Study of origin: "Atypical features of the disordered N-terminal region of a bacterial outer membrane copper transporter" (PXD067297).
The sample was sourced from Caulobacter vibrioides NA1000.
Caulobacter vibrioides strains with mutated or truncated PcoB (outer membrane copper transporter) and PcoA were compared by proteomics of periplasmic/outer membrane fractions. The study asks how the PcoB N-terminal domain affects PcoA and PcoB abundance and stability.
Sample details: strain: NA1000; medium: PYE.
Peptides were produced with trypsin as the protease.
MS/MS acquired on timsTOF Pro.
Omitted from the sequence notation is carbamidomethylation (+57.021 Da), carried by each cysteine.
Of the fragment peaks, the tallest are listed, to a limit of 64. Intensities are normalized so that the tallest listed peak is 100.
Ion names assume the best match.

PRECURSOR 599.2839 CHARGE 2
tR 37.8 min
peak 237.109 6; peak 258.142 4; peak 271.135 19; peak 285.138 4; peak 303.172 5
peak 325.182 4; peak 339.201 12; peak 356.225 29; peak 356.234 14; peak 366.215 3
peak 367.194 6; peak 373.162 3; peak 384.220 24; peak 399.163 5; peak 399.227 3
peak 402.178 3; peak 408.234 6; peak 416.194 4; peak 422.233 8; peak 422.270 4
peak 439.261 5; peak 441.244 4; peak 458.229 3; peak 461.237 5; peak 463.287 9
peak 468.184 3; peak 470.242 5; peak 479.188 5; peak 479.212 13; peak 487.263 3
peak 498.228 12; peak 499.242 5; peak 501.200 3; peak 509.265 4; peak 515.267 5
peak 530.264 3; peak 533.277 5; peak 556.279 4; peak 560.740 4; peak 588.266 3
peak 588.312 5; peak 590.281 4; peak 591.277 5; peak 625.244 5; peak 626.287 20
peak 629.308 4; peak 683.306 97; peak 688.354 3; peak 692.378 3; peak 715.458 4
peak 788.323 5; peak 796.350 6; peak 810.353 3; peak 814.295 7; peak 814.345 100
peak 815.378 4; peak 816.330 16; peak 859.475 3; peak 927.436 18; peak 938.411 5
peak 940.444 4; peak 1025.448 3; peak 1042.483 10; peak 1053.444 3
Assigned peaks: no assignments
Candidates, best first: none found